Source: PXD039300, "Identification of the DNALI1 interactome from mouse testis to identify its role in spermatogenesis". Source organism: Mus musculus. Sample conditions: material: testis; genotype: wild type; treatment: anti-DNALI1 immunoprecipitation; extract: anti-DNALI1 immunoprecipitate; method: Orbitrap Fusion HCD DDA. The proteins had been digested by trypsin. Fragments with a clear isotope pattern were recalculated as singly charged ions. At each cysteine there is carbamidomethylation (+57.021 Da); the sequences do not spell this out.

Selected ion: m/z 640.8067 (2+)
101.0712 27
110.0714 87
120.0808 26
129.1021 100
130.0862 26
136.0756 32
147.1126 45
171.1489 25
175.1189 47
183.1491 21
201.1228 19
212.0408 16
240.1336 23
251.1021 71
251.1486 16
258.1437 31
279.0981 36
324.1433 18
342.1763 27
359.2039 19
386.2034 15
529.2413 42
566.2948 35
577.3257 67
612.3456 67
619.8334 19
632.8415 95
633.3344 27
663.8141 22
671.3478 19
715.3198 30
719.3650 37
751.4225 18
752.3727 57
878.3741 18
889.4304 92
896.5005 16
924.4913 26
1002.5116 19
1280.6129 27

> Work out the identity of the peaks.
147.1126: y1 +K
566.2948: y4 +YQQ
752.3727: y5 +W
889.4304: y6 +H
1002.5116: y7 +L
279.0981: b2 +DY
529.2413: b4 +LH
715.3198: b5 +W
878.3741: b6 +Y
129.1021: y1-H2O
130.0862: y1-NH3
258.1437: y2-NH3
386.2034: y3-NH3
251.1021: a2
1280.6129: precursor
251.1486: internal LH
324.1433: internal HW
101.0712: immonium Q
110.0714: immonium H
136.0756: immonium Y

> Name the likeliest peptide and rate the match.
DYLHWYQQK (99%)

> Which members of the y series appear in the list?
y1, y4, y5, y6 and y7.

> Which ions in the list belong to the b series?
b2, b4, b5 and b6.

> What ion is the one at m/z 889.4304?
Ion: y6. m/z: 889.4304. Corresponds to the last 6 residues (HWYQQK), charge 1+.

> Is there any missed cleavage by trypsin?
Missed sites: 0.